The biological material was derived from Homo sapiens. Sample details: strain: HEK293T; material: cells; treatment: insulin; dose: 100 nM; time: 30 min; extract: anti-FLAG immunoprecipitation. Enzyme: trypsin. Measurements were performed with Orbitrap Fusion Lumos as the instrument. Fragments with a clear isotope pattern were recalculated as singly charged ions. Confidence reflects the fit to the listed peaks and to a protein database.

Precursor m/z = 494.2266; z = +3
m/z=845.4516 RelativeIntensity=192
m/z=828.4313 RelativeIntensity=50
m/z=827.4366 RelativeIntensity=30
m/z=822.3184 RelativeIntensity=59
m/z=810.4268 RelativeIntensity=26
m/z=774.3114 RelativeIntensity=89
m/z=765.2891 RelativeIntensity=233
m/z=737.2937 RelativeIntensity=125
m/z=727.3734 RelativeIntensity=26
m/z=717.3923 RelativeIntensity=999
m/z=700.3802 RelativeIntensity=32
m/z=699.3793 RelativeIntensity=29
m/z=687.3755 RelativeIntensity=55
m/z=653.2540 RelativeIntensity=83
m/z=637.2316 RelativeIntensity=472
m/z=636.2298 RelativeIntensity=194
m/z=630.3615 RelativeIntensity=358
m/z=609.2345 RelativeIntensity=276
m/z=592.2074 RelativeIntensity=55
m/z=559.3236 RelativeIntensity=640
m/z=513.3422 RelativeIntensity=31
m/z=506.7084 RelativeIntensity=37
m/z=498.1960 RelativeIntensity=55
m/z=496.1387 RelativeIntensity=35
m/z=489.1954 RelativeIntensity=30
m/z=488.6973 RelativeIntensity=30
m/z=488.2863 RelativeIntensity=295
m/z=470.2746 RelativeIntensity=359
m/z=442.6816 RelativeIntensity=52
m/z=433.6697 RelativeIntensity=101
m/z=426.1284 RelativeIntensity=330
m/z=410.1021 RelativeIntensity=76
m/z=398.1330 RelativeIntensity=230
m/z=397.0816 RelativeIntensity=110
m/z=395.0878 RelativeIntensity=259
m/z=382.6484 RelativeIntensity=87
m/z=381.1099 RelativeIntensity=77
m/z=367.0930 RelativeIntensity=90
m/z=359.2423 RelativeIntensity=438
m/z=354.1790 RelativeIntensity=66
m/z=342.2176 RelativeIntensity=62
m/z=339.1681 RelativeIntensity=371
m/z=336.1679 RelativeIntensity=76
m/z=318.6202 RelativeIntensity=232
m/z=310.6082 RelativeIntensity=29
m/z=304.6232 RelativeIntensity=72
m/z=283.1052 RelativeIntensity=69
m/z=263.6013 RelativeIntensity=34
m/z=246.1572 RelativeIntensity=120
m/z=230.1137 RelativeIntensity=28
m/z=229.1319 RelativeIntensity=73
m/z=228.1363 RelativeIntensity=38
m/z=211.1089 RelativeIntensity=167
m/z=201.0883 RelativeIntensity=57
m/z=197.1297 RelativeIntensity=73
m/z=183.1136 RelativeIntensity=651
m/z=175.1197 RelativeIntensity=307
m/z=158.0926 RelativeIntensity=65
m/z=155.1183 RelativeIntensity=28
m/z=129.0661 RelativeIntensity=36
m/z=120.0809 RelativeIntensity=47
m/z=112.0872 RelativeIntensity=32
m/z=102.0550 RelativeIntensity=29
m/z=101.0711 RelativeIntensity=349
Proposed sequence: GYDGQDQLNSVER
Confidence in the match: 40%
Observed mass: 1479.658 Da
What each peak is:
y1 +R: 175.12
y6: 717.39
y7 +Q: 845.45
b6: 636.23
y1-NH3: 158.09
y6-H2O: 699.38
y7-H2O: 827.44
y7-NH3: 828.43
imm. Q: 101.07
imm. E: 102.06
imm. R-NH3: 112.09